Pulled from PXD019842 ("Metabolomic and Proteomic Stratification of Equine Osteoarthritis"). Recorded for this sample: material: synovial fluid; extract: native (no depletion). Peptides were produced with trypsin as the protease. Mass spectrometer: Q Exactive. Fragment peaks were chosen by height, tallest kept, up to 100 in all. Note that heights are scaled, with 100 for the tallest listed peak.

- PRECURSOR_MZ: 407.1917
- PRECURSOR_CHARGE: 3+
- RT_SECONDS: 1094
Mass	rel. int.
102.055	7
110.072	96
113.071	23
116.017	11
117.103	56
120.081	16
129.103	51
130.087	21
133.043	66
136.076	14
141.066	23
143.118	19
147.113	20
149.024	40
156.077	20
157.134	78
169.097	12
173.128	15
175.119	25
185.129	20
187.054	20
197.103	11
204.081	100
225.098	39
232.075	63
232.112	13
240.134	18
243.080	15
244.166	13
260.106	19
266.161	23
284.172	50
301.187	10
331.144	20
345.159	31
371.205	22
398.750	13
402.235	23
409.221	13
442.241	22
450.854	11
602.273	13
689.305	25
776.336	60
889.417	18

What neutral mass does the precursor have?
1218.553 Da, found by subtracting 1.00728 from the m/z and multiplying the difference by 3.

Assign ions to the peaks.
110.07 → imm(H)
133.04 → imm(C(cam))
776.34 → y7
129.10 → y1-H2O
284.17 → y2
345.16 → y6^2+
689.31 → y6
266.16 → y2-H2O
442.24 → y4
371.21 → y3
130.09 → y1-NH3
331.14 → b3
147.11 → y1
260.11 → b2
889.42 → y8
602.27 → y5
232.11 → a2

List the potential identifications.
VC[Carbamidomethyl]ALSSC[Carbamidomethyl]ASHK
Estimated confidence: 99%

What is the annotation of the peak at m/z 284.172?
The annotation at m/z 284.172 is y2, which stands for the last 2 residues (HK), charge 1+.